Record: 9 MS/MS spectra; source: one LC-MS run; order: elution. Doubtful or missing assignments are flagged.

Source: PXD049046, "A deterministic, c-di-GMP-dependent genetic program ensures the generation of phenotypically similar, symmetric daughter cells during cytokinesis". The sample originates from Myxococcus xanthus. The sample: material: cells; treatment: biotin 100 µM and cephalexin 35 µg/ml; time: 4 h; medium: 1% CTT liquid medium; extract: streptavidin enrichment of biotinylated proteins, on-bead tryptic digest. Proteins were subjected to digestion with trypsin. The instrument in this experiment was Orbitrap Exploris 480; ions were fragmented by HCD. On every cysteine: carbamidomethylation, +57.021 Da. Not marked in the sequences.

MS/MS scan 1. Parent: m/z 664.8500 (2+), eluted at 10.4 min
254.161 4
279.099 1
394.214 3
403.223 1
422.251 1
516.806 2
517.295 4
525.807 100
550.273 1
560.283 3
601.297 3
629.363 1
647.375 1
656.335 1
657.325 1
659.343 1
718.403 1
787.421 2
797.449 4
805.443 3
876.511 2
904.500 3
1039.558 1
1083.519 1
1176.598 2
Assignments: 629.363 (y6); 797.449 (y8); 525.807 (y10++); 279.099 (b2); 1083.519 (b10); 516.806 (y10-H2O++); 517.295 (y10-NH3++); 656.335 (precursor-NH3++); 254.161 (int(PR)); 422.251 (int(PRPA))
Plausible peptides:
  YDPRPAPQASVK	0.90

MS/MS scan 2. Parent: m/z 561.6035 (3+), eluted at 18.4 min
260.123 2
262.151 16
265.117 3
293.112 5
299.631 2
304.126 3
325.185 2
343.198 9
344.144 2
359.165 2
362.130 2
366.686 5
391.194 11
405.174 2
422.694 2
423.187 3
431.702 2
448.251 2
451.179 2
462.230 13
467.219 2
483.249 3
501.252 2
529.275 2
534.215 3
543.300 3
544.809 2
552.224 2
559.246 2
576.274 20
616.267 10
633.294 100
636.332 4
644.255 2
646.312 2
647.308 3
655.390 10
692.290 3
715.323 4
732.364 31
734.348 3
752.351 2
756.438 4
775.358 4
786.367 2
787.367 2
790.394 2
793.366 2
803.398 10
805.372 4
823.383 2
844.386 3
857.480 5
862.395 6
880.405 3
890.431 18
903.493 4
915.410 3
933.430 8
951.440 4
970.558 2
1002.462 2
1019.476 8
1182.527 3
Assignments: 732.364 (y7); 366.686 (y7++); 890.431 (y9); 646.312 (b7); 793.366 (b8); 951.440 (b10); 1019.476 (y10-H2O); 775.358 (b8-H2O); 933.430 (b10-H2O); 359.165 (int(SRD))
Plausible peptides:
  ATEGTSVFASRDEAGGK	0.80
  ATEGTSVFSARDEAGGK	0.05
The peaks leave doubt about the order of one residue pair.

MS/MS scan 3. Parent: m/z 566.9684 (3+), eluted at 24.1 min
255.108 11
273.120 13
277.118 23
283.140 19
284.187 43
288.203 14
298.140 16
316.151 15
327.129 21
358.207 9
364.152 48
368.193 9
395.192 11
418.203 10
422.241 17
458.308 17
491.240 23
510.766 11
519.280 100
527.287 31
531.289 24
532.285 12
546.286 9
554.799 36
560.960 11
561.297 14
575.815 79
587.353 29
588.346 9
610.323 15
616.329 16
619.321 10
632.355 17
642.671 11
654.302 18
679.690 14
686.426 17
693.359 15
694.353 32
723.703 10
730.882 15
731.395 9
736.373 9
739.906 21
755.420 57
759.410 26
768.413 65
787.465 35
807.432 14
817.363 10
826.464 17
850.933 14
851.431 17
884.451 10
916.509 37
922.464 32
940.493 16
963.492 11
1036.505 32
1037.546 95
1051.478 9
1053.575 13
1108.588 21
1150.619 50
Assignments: 288.203 (y2); 458.308 (y4); 587.353 (y5); 686.426 (y6); 787.465 (y7); 916.509 (y8); 1053.575 (y9); 527.287 (y9++); 1150.619 (y10); 575.815 (y10++); 632.355 (y11++); 739.906 (y13++); 768.413 (y14++); 731.395 (y13-NH3++); 759.410 (y14-H2O++); 560.960 (precursor-H2O+++); 561.297 (precursor-NH3+++); 255.108 (int(GTN-H2O)); 273.120 (int(GTN))
Plausible peptides:
  YGTNLPHETVEAVLR	0.90

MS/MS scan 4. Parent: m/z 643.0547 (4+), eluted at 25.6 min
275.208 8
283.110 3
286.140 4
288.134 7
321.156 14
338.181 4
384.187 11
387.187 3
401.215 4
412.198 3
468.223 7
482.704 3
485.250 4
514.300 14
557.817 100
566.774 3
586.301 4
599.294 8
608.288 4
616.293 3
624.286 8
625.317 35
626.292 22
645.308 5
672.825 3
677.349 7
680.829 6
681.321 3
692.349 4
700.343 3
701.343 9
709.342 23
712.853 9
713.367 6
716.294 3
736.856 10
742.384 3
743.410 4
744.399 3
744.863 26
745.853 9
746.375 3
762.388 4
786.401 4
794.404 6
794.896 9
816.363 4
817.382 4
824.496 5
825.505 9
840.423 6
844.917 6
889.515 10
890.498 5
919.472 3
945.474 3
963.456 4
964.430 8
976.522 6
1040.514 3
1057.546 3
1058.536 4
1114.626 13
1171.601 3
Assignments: 566.774 (y9++); 624.286 (y10++); 680.829 (y11++); 709.342 (y12++); 744.863 (y13++); 844.917 (y15++); 286.140 (b3); 387.187 (b4); 338.181 (y5-NH3++); 716.294 (b7-H2O)
Plausible peptides:
  VADTMESFTVAGIDSTHDEM[+15.9949]LRK	0.90

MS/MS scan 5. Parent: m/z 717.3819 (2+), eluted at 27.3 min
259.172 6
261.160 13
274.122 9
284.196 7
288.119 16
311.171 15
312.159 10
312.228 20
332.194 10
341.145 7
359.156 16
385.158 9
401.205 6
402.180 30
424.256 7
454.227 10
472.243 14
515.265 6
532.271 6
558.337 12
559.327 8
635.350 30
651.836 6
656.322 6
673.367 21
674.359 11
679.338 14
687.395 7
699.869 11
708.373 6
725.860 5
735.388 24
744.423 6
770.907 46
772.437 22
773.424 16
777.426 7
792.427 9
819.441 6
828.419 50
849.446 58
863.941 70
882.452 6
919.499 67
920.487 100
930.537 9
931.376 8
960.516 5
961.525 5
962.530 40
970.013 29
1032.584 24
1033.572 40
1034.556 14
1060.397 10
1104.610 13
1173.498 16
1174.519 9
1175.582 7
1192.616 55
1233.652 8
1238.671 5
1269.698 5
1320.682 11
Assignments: 332.194 (y3); 532.271 (y5); 679.338 (y6); 792.427 (y7); 849.446 (y8); 962.530 (y9); 1033.572 (y10); 1104.610 (y11); 1233.652 (y12); 1320.682 (y13); 401.205 (b4); 472.243 (b5); 651.836 (y13-H2O++); 312.159 (b3-H2O); 454.227 (b5-H2O); 708.373 (precursor-H2O++); 284.196 (int(LGL)); 288.119 (int(SEA)); 359.156 (int(SEAA))
Plausible peptides:
  ISEAALGLFAEGQK	0.99

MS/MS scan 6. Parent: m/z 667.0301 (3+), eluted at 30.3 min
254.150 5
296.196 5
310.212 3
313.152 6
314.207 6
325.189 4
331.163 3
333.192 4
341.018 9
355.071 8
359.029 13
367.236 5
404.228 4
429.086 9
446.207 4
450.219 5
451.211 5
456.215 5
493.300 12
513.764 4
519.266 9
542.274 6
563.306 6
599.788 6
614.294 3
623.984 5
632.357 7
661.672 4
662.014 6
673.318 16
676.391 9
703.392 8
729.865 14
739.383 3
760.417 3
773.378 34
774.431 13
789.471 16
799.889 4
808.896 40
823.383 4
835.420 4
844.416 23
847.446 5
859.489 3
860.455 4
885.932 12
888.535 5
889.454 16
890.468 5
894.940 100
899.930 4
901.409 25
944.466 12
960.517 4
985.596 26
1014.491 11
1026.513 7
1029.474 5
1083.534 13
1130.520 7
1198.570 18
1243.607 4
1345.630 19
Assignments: 450.219 (y4); 563.306 (y5); 676.391 (y6); 789.471 (y7); 888.535 (y8); 985.596 (y9); 493.300 (y9++); 446.207 (b4); 614.294 (b6); 901.409 (b9); 451.211 (b9++); 1014.491 (b10)
Plausible peptides:
  MKADPATADIPVIIISSEK	0.99

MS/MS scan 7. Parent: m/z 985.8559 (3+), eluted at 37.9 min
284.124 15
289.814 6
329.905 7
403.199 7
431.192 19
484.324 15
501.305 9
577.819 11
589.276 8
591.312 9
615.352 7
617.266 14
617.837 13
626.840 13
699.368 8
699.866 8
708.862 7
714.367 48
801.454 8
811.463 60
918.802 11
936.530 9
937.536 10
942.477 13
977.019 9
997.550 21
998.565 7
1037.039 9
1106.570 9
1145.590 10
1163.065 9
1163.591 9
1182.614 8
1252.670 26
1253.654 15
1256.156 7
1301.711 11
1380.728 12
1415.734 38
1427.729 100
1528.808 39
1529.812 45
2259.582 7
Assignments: 501.305 (y5); 615.352 (y6); 811.463 (y8); 997.550 (y9); 1427.729 (y13); 714.367 (y13++); 591.312 (b12++); 1252.670 (b13); 626.840 (b13++); 1415.734 (b14); 1528.808 (b15); 617.837 (b13-H2O++); 699.368 (b14-H2O++); 284.124 (int(PGE)); 431.192 (int(PGEF)); 699.866 (b14-H2O++ 13C); 1529.812 (b15 13C)
Plausible peptides:
  IHAPLGGTITGYAYIPGEFWPVNPASVK	0.90

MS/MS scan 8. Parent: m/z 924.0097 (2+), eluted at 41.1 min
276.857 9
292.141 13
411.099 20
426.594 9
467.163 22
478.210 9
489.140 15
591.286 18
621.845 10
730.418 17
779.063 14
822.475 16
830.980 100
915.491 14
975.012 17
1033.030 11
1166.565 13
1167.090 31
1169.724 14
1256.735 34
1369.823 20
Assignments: 730.418 (y7); 1256.735 (y12); 1369.823 (y13); 830.980 (y16++); 478.210 (b5); 591.286 (b6); 822.475 (y16-NH3++); 915.491 (precursor-NH3++); 292.141 (int(PGH))
Plausible peptides:
  ADPGHLSQVVLALVSNAR	0.60

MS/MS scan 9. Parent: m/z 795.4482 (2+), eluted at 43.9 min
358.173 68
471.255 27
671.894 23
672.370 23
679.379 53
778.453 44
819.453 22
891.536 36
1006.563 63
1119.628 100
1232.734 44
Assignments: 679.379 (y6); 778.453 (y7); 891.536 (y8); 1006.563 (y9); 1119.628 (y10); 1232.734 (y11); 358.173 (b4); 471.255 (b5); 671.894 (y12-H2O++); 672.370 (y12-NH3++)
Plausible peptides:
  SAAQILDIVFTNIGK	0.90